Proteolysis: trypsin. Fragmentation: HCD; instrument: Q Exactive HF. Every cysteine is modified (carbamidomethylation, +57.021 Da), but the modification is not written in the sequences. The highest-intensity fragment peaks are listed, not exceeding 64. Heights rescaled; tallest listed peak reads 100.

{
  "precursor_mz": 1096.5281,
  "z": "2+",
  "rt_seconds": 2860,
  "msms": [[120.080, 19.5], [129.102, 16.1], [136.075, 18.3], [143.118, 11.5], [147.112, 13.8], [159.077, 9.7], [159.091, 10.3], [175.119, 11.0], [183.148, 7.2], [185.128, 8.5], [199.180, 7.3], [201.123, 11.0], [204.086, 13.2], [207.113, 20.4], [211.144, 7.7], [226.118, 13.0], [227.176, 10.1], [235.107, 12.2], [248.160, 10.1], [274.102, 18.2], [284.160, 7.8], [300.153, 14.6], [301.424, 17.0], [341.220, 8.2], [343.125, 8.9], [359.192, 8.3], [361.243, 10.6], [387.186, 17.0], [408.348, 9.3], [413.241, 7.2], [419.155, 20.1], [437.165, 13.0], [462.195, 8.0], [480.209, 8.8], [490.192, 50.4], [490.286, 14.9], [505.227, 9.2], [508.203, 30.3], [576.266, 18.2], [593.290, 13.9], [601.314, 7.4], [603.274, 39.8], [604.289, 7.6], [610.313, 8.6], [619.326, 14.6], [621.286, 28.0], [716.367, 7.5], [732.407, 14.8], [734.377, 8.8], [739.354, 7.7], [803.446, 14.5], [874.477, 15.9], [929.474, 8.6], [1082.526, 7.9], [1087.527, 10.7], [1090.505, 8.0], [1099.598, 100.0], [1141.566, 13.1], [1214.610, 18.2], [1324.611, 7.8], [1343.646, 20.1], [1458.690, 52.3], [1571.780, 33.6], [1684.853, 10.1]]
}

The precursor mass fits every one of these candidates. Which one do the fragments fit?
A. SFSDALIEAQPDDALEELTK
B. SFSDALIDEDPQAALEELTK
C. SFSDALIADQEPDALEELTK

B
b and y ions matched to peaks: 15 for A, 19 for B and 15 for C.

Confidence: 99%
Identified fragments: 120.080 is immonium F | 129.102 is y(1)-H2O | 147.112 is y(1) | 185.128 is int AL | 199.180 is int LI-CO | 207.113 is a(2) | 226.118 is int PQ | 227.176 is int LI | 235.107 is b(2) | 248.160 is y(2) | 274.102 is int SDA | 300.153 is int DAL | 361.243 is y(3) | 387.186 is int SDAL | 413.241 is int DALI | 419.155 is b(4)-H2O | 437.165 is b(4) | 480.209 is a(5) | 490.192 is b(5)-H2O | 490.286 is y(4) | 508.203 is b(5) | 593.290 is a(6) | 601.314 is y(5)-H2O | 603.274 is b(6)-H2O | 610.313 is int PQAALE | 619.326 is y(5) | 621.286 is b(6) | 716.367 is b(7)-H2O | 732.407 is y(6) | 734.377 is b(7) | 803.446 is y(7) | 874.477 is y(8) | 1087.527 is precursor-H2O 2+ | 1099.598 is y(10) | 1214.610 is y(11) | 1343.646 is y(12) | 1458.690 is y(13) | 1571.780 is y(14) | 1684.853 is y(15)